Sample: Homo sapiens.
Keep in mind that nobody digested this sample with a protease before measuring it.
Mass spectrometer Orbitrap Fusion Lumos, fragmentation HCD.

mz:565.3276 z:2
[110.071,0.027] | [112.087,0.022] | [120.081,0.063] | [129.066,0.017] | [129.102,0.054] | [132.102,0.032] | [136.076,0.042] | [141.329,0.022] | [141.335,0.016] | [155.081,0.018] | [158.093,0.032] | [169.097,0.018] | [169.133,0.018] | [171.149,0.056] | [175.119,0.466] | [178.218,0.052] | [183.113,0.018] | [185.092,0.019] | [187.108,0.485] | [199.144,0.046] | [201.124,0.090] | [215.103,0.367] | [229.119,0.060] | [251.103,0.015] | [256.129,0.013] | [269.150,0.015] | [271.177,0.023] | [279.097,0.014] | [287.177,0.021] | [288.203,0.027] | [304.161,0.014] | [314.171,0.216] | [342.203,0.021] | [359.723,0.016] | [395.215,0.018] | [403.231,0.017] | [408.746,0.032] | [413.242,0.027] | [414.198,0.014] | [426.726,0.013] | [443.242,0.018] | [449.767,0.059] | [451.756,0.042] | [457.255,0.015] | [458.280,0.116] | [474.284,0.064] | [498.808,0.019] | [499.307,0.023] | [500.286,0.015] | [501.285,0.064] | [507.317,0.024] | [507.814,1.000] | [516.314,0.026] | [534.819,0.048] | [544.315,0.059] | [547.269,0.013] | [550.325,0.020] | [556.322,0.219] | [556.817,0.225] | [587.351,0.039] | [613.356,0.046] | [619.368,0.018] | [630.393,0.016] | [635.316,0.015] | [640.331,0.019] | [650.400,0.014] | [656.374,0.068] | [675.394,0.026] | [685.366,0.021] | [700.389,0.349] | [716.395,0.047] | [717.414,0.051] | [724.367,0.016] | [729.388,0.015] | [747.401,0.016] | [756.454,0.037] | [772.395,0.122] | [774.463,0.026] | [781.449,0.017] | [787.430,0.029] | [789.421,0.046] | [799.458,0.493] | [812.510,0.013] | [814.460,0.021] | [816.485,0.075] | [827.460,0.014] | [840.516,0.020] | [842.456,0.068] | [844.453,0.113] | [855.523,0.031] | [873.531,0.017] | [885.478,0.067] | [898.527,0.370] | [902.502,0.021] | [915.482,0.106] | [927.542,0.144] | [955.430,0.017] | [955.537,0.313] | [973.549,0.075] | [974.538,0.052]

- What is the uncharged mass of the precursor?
  M = (m/z − 1.00728) × 2 = 1128.641 Da.

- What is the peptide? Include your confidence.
  DVVVSRWLR
Reliability: near certain

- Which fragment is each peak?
  112.087 (R-NH3 immonium); 158.093 (y1-NH3); 171.149 (internal VV-CO); 175.119 (y1); 187.108 (a2); 199.144 (internal VV); 215.103 (b2); 271.177 (y2-NH3); 288.203 (y2); 314.171 (b3); 408.746 (y6²⁺); 413.242 (b4); 449.767 (y7-NH3²⁺); 457.255 (y3-NH3); 458.280 (y7²⁺); 474.284 (y3); 498.808 (y8-H2O²⁺); 499.307 (y8-H2O²⁺ isotope); 507.814 (y8²⁺); 556.322 (parent-H2O²⁺); 556.817 (parent-NH3²⁺); 613.356 (y4-NH3); 656.374 (b6); 700.389 (y5-NH3); 717.414 (y5); 799.458 (y6-NH3); 814.460 (a7); 816.485 (y6); 842.456 (b7); 898.527 (y7-NH3); 927.542 (a8); 955.537 (b8)